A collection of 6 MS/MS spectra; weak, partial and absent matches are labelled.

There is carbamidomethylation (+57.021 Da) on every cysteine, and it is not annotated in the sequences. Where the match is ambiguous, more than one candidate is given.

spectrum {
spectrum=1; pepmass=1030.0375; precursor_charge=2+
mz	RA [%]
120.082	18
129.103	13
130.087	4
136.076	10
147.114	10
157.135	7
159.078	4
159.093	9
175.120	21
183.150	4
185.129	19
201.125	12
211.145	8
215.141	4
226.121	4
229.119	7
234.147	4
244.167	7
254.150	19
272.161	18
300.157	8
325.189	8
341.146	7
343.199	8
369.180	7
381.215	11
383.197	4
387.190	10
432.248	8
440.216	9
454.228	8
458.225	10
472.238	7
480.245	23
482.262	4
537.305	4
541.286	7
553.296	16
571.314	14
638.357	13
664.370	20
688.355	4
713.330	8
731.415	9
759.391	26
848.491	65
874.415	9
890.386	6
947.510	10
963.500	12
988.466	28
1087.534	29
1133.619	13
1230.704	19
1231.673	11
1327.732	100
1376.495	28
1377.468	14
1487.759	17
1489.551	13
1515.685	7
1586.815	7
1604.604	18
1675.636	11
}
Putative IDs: {"LAGTEVCPPGLDPITGVFSK at M+1": "secure, 99%"}
Modifications: only the fixed ones
Cleavages seen: 13 of 19
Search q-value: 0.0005
Measured neutral mass: 2058.060 Da (M+1 peak)
Matched peaks: Imm-F (120.082) | y1-H2O (129.103) | y1-NH3 (130.087) | y1 (147.114) | a2 (157.135) | internal-GT (159.078) | internal-PI-CO (183.150) | b2 (185.129) | internal-EV-CO (201.125) | internal-PI (211.145) | internal-IT (215.141) | internal-EV (229.119) | y2 (234.147) | internal-ITG-H2O (254.150) | internal-ITG (272.161) | b4-H2O (325.189) | b4 (343.199) | y3 (381.215) | internal-PGLD (383.197) | internal-GTEV (387.190) | b5-H2O (454.228) | b5 (472.238) | internal-PPGLD (480.245) | y5 (537.305) | b6-H2O (553.296) | b6 (571.314) | y6 (638.357) | y13^2 (664.370) | b7-H2O (713.330) | y8 (848.491) | y9 (963.500) | y11 (1133.619) | y13 (1327.732) | y14 (1487.759) | y15 (1586.815)

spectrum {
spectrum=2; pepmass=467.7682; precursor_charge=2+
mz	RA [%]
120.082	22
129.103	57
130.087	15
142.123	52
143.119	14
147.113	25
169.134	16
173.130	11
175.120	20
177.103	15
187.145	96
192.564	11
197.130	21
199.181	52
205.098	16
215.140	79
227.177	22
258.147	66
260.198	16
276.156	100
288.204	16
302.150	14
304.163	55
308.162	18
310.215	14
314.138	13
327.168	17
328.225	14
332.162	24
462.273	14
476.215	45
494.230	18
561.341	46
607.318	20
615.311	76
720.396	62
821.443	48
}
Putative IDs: {"ITLIW[Dioxidation]EK": "probable, 90%"}
Modifications: dioxidation on W5
Error: +5.0 ppm
Cleavages seen: 6 of 6
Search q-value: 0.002
Measured neutral mass: 933.522 Da
Matched peaks: y1-H2O (129.103) | y1-NH3 (130.087) | y1 (147.113) | a2 (187.145) | b2-H2O (197.130) | internal-LI-CO (199.181) | b2 (215.140) | internal-LI (227.177) | y2-H2O (258.147) | y2 (276.156) | y4^2 (304.163) | b3-H2O (310.215) | b3 (328.225) | internal-IW[Dioxidation] (332.162) | y3-H2O (476.215) | y3 (494.230) | y4 (607.318) | y5 (720.396) | y6 (821.443)

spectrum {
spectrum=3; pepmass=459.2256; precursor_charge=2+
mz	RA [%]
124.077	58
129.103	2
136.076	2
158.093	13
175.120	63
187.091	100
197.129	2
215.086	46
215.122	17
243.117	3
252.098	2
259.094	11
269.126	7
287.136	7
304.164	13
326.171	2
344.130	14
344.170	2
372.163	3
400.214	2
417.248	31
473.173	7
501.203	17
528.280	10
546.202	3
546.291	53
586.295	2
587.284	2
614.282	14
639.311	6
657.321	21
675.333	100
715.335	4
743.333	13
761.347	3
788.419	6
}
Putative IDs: {"M[Oxidation]LE[Dehydrated]EIER": "favoured, 65%", "another sequence or form": "outside chance, 35%"}
Measured neutral mass: 916.437 Da
Matched peaks: y1-NH3 (158.093) | y1 (175.120) | b2-CH4SO (197.129) | b2-H2O (243.117) | y2-NH3 (287.136) | y2 (304.164) | a3 (344.170) | b3 (372.163) | y3 (417.248) | b4 (501.203) | y4-H2O (528.280) | y4 (546.291) | a5 (586.295) | b5 (614.282) | y5-H2O (639.311) | y5 (657.321) | a6 (715.335) | b6 (743.333)

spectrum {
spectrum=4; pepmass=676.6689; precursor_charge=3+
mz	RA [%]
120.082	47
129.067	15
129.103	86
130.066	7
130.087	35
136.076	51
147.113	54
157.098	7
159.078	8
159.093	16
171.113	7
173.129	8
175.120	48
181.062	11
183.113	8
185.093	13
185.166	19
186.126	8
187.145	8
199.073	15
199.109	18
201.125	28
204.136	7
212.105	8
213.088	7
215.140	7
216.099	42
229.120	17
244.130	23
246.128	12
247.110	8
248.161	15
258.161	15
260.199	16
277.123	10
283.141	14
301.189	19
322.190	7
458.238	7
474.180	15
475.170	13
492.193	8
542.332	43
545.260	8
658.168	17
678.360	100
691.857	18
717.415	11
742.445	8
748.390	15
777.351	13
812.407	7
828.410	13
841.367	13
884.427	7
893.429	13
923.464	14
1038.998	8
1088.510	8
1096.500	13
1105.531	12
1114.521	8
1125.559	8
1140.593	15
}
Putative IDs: {"SGVECLNQSSSHSLPNALK": "secure, 99%"}
Modifications: only the fixed ones
Error: +5.3 ppm
Cleavages seen: 9 of 18
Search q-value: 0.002
Measured neutral mass: 2026.985 Da
Cleavage: one end was not made by the enzyme
Matched peaks: y1-H2O (129.103) | y1-NH3 (130.087) | y1 (147.113) | b3 (244.130) | y2 (260.199) | internal-PNA (283.141) | y5 (542.332) | y13^2 (691.857) | y7 (742.445) | y14^2 (748.390) | y15^2 (828.410) | y16-NH3^2 (884.427) | y11 (1140.593)

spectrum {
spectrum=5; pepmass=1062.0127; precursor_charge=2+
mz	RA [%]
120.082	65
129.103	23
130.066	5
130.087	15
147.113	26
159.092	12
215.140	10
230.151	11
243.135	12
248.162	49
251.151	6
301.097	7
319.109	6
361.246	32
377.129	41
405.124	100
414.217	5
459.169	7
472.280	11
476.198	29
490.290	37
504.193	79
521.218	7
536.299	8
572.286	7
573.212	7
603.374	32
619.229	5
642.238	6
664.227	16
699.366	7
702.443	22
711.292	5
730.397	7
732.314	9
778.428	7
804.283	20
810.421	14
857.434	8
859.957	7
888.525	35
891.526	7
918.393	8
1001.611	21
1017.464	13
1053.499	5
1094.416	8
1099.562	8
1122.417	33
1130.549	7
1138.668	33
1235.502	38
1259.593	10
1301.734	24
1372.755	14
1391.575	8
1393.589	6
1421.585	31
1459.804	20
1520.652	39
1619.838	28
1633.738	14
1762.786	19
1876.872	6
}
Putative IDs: {"CN[Ammonia-loss]FVCSAYHLWVIELTK": "favoured, 75%", "another sequence or form": "outside chance, 25%"}
Measured neutral mass: 2122.011 Da
Matched peaks: Imm-F (120.082) | y1-H2O (129.103) | y1-NH3 (130.087) | y1 (147.113) | Imm-W (159.092) | internal-LT (215.140) | y2-H2O (230.151) | internal-IE (243.135) | y2 (248.162) | internal-HL (251.151) | internal-CSA-H2O (301.097) | internal-CSA (319.109) | y3 (361.246) | a3 (377.129) | b3 (405.124) | internal-YHL (414.217) | y4-H2O (472.280) | a4 (476.198) | y4 (490.290) | b4 (504.193) | internal-HLWV (536.299) | y5 (603.374) | b5 (664.227) | y6 (702.443) | b11^2 (711.292) | y12^2 (730.397) | b7-H2O (804.283) | y13^2 (810.421) | y14^2 (859.957) | y7 (888.525) | y8 (1001.611) | p-NH3^2 (1053.499) | b9 (1122.417) | y9 (1138.668) | b10 (1235.502) | y10 (1301.734) | a11 (1393.589) | b11 (1421.585) | y12 (1459.804) | b12 (1520.652) | y13 (1619.838) | b13 (1633.738) | b14 (1762.786)

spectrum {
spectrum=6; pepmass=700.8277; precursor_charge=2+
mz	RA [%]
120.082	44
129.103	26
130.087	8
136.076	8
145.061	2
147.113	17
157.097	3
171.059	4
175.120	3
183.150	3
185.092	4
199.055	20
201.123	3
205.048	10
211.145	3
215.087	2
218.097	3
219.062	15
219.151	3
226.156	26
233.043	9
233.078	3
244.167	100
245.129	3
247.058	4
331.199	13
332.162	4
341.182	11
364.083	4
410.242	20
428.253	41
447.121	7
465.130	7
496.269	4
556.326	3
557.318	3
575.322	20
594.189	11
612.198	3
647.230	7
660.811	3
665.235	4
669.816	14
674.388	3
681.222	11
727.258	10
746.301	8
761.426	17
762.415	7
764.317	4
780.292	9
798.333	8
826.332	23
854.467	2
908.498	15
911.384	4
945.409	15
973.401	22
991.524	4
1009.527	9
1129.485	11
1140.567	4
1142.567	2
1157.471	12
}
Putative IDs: no peptide assigned
Measured neutral mass: 1399.641 Da

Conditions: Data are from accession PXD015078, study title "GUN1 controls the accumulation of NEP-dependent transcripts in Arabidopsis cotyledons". The sample derives from Arabidopsis thaliana. Proteins were proteolysed with trypsin. Acquisition instrument: Q Exactive.